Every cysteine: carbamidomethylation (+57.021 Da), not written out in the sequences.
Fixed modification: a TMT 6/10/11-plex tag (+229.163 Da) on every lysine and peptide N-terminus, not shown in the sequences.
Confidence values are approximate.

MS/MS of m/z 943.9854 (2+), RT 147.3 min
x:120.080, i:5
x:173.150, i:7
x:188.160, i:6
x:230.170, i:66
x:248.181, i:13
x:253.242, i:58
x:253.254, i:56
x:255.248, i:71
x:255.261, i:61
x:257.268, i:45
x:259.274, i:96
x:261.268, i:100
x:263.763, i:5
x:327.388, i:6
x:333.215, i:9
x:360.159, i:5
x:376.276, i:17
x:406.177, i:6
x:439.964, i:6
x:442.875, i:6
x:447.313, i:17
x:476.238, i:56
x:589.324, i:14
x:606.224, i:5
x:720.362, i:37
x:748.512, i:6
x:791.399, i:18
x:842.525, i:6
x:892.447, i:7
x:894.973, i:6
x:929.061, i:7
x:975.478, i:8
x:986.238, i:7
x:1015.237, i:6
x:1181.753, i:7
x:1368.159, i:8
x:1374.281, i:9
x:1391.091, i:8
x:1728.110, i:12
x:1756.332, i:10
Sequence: MDLMATTMMGQAK (prob. 0.99)
PTMs: only the fixed ones
Molecular formula: C73[13C]8H141N17[15N]2O23S4
Calculated monoisotopic mass: 1885.9540 Da
Matched intensity: 28%
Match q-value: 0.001
From protein: Multifunctional fusion protein (MGAL_10B087432, A0A8B6HF71)
Protein positions: 147-159
Species: Mytilus galloprovincialis
Precursor neutral mass: 1885.956 Da
Order not shown by the fragments: M1-D2, T7-Q11
Assignments: 230.170 is intact tag | 333.215 is a1+ | 360.159 is int(DLM) | 376.276 is y1+ | 447.313 is y2+ | 476.238 is b2+ | 589.324 is b3+ | 720.362 is b4+ | 791.399 is b5+ | 892.447 is b6+ | 975.478 is b7-H2O+

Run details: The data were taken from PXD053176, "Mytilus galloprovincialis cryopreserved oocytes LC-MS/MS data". The sample material stems from Mytilus galloprovincialis. The sample: material: oocytes; multiplexed conditions: seawater control, DMSO 1.5 M, ethylene glycol 1.5 M, each cryoprotectant with flash freezing or monitored slow freezing; fraction: 7. Proteins were subjected to digestion with trypsin. Acquisition instrument: LTQ Orbitrap Elite.